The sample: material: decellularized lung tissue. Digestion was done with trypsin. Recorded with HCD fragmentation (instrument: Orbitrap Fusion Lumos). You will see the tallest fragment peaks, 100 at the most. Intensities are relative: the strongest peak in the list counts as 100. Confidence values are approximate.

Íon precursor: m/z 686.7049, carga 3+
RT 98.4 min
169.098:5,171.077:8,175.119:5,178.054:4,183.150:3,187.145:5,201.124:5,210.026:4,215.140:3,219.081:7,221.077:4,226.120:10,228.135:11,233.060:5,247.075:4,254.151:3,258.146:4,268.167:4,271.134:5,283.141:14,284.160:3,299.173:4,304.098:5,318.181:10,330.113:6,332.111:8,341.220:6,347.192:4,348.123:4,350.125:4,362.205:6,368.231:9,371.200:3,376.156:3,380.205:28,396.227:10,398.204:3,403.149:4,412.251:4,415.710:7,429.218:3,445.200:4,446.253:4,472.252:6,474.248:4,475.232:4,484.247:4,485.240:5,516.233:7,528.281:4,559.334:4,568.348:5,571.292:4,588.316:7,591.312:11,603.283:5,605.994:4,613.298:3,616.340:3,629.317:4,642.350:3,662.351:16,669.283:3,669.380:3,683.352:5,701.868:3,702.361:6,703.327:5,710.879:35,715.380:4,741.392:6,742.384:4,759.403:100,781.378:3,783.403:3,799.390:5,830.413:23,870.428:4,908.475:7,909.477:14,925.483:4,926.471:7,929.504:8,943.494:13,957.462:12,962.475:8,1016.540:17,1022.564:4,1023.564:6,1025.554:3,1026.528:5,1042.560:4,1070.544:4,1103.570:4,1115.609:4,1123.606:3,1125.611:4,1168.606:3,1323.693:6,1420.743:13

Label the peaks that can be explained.
362.205 -> y3 +SQK; 591.312 -> y5 +TQ; 662.351 -> y6 +A; 759.403 -> y7 +P; 380.205 -> y7++; 929.504 -> y9 +GI; 1016.540 -> y10 +S; 1115.609 -> y11 +V; 228.135 -> b2 +VQ; 341.220 -> b3 +L; 568.348 -> b5 +NL; 715.380 -> b6 +M(ox); 830.413 -> b7 +D; 943.494 -> b8 +L; 1042.560 -> b9 +V; 258.146 -> y2-NH3; 472.252 -> y4-H2O; 741.392 -> y7-H2O; 371.200 -> y7-H2O++; 925.483 -> b8-H2O; 926.471 -> b8-NH3; 1168.606 -> b11-H2O; 169.098 -> int. PA; 268.167 -> int. GIP; 376.156 -> int. LM(ox)D; 398.204 -> int. PATQ; 485.240 -> int. PATQS; 613.298 -> int. PATQSQ

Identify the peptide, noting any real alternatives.
VQLNLM(ox)DLVSGIPATQSQK
Confidence: 99%